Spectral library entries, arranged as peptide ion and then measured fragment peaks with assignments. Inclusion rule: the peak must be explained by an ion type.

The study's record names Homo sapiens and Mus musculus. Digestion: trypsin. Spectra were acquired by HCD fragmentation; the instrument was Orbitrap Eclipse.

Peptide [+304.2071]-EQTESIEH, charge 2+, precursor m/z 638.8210
[156.0767 100] = y1
[267.1088 37] = y2-H2O
[285.1194 15] = y2
[305.2145 6] = tag ion
[406.2621 4] = a1
[434.2571 26] = b1
[485.2356 4] = y4
[562.3156 26] = b2
[635.3677 3] = a3
[645.3522 8] = b3-H2O
[663.3631 19] = b3
[764.4102 7] = a4
[774.3948 4] = b4-H2O
[792.4050 36] = b4
[851.4418 12] = a5
[861.4261 29] = b5-H2O
[879.4368 52] = b5
[964.5255 9] = a6
[974.5103 9] = b6-H2O
[992.5194 8] = b6
[1121.5610 6] = b7
Confidence: confident, 99%